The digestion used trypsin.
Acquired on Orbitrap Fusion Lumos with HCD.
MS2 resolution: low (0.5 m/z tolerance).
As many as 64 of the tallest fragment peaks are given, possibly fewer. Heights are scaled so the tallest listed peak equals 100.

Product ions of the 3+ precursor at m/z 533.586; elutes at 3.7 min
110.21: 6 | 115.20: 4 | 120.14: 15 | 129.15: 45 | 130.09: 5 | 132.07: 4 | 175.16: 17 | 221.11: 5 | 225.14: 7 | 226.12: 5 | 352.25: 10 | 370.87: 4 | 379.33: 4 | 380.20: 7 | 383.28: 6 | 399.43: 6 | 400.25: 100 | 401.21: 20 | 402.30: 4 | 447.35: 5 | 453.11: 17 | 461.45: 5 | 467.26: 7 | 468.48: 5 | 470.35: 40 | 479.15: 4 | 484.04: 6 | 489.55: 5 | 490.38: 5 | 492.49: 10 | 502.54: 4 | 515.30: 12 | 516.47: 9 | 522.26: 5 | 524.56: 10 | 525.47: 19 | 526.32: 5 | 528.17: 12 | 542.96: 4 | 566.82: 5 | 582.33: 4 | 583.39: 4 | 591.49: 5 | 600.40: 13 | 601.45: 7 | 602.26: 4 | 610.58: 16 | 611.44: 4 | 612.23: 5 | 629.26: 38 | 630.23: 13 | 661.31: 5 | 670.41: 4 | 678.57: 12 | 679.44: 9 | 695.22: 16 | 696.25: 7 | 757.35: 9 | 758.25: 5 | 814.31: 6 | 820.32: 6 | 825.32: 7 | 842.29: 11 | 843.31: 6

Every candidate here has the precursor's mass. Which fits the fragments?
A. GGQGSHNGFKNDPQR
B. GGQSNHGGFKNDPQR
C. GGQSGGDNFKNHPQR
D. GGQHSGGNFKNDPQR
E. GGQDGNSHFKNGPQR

GGQHSGGNFKNDPQR, choice D.

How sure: almost certain, 99%
Marked peaks:
y3: 400.25
y5: 629.26
y3 isotope: 401.21
y7 2+ or y12 3+: 453.11
y1: 175.16
b8: 695.22
y11 2+: 610.58
imm F: 120.14
b12 2+: 600.40
y5 isotope: 630.23
y4: 515.30
b9: 842.29
a4: 352.25
y6: 757.35
b4: 380.20
b5: 467.26
b8 isotope: 696.25
imm H: 110.21
b9 isotope: 843.31
y10 2+: 566.82
y6 isotope: 758.25
b2: 115.20
b11 2+: 542.96